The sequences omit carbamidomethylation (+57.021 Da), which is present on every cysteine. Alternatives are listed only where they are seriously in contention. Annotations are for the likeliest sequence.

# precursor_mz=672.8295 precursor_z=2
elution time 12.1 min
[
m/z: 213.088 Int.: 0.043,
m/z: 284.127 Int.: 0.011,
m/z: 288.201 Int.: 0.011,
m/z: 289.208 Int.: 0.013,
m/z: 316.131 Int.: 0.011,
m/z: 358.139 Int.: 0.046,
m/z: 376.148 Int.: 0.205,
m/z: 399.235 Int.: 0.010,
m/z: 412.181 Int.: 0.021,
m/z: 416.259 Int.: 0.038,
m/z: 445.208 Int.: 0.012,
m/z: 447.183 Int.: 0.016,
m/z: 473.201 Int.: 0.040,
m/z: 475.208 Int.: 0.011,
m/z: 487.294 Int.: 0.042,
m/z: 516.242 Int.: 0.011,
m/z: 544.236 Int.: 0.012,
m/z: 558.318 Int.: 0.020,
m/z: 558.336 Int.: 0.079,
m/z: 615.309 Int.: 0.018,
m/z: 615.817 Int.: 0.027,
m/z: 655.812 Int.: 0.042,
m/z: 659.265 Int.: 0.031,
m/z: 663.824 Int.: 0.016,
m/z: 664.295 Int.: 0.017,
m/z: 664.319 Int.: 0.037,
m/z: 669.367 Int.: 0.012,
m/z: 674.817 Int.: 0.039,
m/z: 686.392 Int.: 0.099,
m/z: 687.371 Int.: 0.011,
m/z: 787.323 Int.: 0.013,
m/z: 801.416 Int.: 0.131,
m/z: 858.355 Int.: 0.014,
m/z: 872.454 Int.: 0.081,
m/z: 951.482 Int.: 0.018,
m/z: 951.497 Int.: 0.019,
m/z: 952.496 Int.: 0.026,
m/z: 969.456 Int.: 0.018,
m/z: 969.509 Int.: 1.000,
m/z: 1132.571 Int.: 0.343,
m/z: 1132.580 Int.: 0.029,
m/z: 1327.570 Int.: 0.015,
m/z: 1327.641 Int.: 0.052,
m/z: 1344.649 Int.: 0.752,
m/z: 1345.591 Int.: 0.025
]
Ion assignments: b2 (213.09), y2 (288.20), b3-H2O (358.14), b3 (376.15), y3-NH3 (399.24), int. PADQ (412.18), y3 (416.26), a4 (445.21), int. YPAD (447.18), b4 (473.20), y4 (487.29), a5 (516.24), b5 (544.24), y5 (558.34), y11(2+) (615.31), b6 (659.27), precursor-H2O(2+) (663.82), precursor-NH3(2+) (664.32), y6-NH3 (669.37), y6 (686.39), b7 (787.32), y7 (801.42), b8 (858.36), y8 (872.45), y9-H2O (951.50), y9 (969.51), y10 (1132.57), precursor (1344.65)
Proposed peptides: {"DPYPADQAAQIR": 0.99}
Chemical formula: C58H89N17O20 | Calculated mass: 1343.6470 Da | Error: -1.9 ppm | Organism: Akkermansia muciniphila | Neutral mass: 1343.644 Da | Order taken from the database: I11-R12

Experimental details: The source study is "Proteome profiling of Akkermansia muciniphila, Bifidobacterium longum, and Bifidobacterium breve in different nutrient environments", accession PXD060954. This sample is of Akkermansia muciniphila ATCC BAA-835 origin. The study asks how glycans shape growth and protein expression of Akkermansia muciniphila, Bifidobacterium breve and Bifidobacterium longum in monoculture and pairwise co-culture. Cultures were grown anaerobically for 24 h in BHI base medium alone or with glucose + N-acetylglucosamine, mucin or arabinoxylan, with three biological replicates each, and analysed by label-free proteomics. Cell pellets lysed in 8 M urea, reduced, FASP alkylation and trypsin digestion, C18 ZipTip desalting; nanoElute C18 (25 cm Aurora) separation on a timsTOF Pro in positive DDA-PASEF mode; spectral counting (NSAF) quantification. Experimental condition: strain: ATCC BAA-835; treatment: monoculture; medium: BHI base medium; material: cell pellet; time: 24 h. The digesting enzyme was trypsin. These spectra were measured on timsTOF Pro.